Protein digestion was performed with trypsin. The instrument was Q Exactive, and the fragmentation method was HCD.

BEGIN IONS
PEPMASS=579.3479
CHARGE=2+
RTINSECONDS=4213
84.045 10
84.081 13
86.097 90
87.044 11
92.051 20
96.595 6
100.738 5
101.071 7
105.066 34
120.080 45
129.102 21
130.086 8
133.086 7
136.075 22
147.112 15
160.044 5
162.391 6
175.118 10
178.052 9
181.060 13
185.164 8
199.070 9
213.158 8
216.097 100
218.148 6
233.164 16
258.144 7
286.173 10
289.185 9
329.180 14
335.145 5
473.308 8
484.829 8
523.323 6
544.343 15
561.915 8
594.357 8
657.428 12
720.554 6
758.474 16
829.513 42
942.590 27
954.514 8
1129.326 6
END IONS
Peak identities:
84.045 → Imm-Q-NH3
84.081 → Imm-K-NH3
86.097 → Imm-L/I
101.071 → Imm-Q
129.102 → y1-H2O
130.086 → y1-NH3
147.112 → y1
199.070 → b2-NH3
216.097 → b2
218.148 → y2
286.173 → internal IAT
289.185 → y3
329.180 → b3
473.308 → y5
544.343 → y6
657.428 → y7
758.474 → y8
829.513 → y9
942.590 → y10
ID: SQIATIALAAAK [confident]
Modified residues: none; Elemental formula: C51H92N14O16; Calculated mass: 1156.6816 Da; Error: -0.3 ppm; Explained intensity: 60%; Cleavages seen: 9 of 11; Order taken from the database: S1-Q2, L8-A9